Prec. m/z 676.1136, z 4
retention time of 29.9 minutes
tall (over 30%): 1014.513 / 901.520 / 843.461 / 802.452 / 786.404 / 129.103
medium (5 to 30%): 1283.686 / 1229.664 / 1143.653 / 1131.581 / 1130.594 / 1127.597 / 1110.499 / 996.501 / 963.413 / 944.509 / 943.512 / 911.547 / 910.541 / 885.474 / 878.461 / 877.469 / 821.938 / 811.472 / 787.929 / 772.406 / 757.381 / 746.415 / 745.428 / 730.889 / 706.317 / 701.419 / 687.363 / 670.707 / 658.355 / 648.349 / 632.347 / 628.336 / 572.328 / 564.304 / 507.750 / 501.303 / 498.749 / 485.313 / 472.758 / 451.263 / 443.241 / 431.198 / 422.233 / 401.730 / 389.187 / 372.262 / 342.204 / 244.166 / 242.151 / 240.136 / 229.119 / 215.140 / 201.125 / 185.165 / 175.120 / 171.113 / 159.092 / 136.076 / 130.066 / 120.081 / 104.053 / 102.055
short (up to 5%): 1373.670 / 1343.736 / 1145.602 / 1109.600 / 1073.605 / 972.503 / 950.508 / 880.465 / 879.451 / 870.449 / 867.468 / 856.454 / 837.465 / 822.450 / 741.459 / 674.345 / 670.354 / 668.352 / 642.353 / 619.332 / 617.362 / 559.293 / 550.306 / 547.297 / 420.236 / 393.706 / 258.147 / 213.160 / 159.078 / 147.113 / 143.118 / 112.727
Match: VEIIAK[Formyl]EVYGADGVVWTPEAEAKAK - 65%
Observed mass: 2700.425 Da
Annotation: imm E 102.055, y1-18 129.103, imm Y 136.076, y1 147.113, imm W 159.092, a2 201.125, b2 229.119, b3 342.204, y8(2+) 422.233, y9(2+) 472.758, y6 617.362, b13(2+) 687.363, y7 746.415, b15(2+) 786.404, b7 811.472, y8 843.461, b16-18(2+) 870.449, b16(2+) 879.451, b8 910.541, b8 13C 911.547, y9 944.509, b9 1073.605, b10 1130.594, y11 1229.664, b13 1373.670

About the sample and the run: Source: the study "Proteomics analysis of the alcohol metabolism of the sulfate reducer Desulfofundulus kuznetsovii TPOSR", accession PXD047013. Source species: Desulfofundulus sp. TPOSR. Sample conditions: strain: TPOSR (DSM 110707); genome: GCF_011393055.1; material: cells; treatment: lactate (20 mM) as electron donor; time: mid-exponential phase. Digestion: trypsin. MS instrument: Orbitrap Exploris 480 | fragmentation: HCD.